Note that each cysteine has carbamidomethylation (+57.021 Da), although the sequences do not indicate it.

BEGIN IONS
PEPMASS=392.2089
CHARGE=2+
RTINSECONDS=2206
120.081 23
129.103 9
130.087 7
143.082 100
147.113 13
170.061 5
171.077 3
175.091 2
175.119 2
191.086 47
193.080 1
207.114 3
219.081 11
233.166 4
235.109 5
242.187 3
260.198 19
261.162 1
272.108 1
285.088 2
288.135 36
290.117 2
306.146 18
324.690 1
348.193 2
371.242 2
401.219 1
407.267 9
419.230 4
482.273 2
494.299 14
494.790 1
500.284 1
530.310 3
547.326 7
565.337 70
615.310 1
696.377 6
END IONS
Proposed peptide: SMASFLK, probability 99%
Chemical formula: C35H58N8O10S
Precursor mass error: +4.6 ppm
Intensity explained: 71%
Bond coverage: 6 of 6
Neutral mass: 782.403 Da
Order not fixed by the main ion series: none
Fragment matches: {"147.113": "y1", "260.198": "y2", "407.267": "y3", "494.299": "y4", "565.337": "y5", "696.377": "y6", "219.081": "b2", "290.117": "b3", "129.103": "y1-H2O", "130.087": "y1-NH3", "242.187": "y2-H2O", "547.326": "y5-H2O", "272.108": "b3-H2O", "191.086": "a2", "207.114": "SF-CO internal", "233.166": "FL-CO internal", "235.109": "SF internal", "261.162": "FL internal", "288.135": "ASF-H2O internal", "306.146": "ASF internal", "348.193": "SFL internal", "419.230": "ASFL internal", "120.081": "Imm-F"}

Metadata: Taxonomy: Homo sapiens. Fragment ions were generated by HCD.